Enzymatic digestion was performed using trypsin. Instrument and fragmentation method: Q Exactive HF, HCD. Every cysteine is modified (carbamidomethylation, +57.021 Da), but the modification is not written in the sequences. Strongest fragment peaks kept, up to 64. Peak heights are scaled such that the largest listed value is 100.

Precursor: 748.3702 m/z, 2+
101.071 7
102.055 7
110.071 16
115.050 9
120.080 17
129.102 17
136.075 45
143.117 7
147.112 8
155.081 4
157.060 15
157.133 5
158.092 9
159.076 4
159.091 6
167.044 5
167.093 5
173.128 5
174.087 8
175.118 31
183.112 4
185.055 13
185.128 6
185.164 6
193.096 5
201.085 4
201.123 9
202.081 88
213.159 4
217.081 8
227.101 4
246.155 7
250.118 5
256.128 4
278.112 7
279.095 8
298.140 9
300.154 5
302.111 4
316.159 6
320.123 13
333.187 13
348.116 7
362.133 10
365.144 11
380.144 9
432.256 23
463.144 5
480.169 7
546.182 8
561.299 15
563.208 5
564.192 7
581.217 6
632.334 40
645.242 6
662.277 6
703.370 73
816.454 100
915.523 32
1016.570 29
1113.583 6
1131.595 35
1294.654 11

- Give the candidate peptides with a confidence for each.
  SNYDTVLAAEVSAR (confidence 99%)

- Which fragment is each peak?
    816.454 y8+
  202.081 b2+
  703.370 y7+
  136.075 imm. Y
  632.334 y6+
  1131.595 y11+
  915.523 y9+
  175.118 y1+
  1016.570 y10+
  432.256 y4+
  561.299 y5+
  333.187 y3+
  185.055 b2-NH3+
  1294.654 y12+
  365.144 b3+
  362.133 YDT-H2O internal
  158.092 y1-NH3+
  201.123 TV internal
  380.144 YDT internal
  217.081 DT internal
  279.095 YD internal
  174.087 a2+
  480.169 b4+
  564.192 b5-NH3+
  348.116 b3-NH3+
  102.055 imm. E
  246.155 y2+
  278.112 NY internal
  316.159 y3-NH3+
  1113.583 y11-H2O+
  185.128 LA internal
  662.277 b6-H2O+
  581.217 b5+
  185.164 VL-CO internal
  157.133 LA-CO internal
  563.208 b5-H2O+
  300.154 AEV internal
  173.128 TV-CO internal
  250.118 NY-CO internal
  463.144 b4-NH3+
  213.159 VL internal
  159.076 SA internal
  183.112 TV-H2O internal
  201.085 AE internal

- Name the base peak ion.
  The signal at m/z 816.454 is annotated y8+: the last 8 residues (LAAEVSAR), charge 1+.

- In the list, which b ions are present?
  b2, b3, b4 and b5.